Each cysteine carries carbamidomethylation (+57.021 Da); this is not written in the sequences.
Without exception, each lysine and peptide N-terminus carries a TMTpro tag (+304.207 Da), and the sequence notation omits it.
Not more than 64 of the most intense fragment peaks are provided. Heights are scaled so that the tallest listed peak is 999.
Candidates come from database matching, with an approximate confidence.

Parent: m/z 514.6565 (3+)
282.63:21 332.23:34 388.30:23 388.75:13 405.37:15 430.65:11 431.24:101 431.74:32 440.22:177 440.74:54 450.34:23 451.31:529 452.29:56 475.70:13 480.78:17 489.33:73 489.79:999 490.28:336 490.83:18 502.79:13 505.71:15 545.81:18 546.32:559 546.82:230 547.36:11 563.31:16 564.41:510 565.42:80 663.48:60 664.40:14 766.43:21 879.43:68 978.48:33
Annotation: y1 +K 451.31, y2 +L 564.41, y2++ 282.63, y3 +V 663.48, y3++ 332.23, b4 766.43, b5 +L 879.43, b5++ 440.22, b6 +V 978.48, b6++ 489.79, b7++ +L 546.32, b5-H2O++ 431.24, y1 isotope 452.29, y2 isotope 565.42, y3 isotope 664.40
Peptide: SWTSLVLK (confidence 98%)
PTMs: only the fixed ones
Elemental formula: C60[13C]14H122N12[15N]4O18
Precursor mass error: +0.2 ppm
Explained intensity: 78%
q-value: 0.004
Protein: Thiamin ABC transporter, substrate-binding component (KY5_5798, A0A291QH25)
Protein's organism: Streptomyces formicae
Observed mass: 1540.948 Da

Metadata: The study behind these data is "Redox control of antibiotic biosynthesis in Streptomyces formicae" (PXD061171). Material from Streptomyces formicae was analysed. Proteolytic enzyme: trypsin. Mass spectrometer: Orbitrap Eclipse. Fragmentation method: CID. Fragment masses are of low resolution, good to about 0.5 m/z.